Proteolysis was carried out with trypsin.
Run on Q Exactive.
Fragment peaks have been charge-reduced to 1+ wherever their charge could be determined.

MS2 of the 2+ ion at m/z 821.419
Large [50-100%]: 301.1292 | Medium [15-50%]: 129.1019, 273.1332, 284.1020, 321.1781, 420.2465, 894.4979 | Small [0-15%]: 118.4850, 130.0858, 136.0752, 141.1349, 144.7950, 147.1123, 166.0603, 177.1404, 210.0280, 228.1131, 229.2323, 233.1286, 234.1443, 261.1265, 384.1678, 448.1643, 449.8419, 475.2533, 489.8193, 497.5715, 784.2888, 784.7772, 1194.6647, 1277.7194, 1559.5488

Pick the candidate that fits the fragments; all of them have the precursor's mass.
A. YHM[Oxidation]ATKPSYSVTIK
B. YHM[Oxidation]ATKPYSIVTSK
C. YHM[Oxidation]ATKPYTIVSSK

C = YHM[Oxidation]ATKPYTIVSSK.

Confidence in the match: almost certain, 99%
Matched peaks: 147.1123 y_1, 234.1443 y_2, 321.1781 y_3, 420.2465 y_4, 894.4979 y_8, 1194.6647 y_11, 301.1292 b_2, 448.1643 b_3, 129.1019 y_1-H2O, 130.0858 y_1-NH3, 384.1678 b_3-CH4SO, 273.1332 a_2, 475.2533 int PYTI, 136.0752 imm Y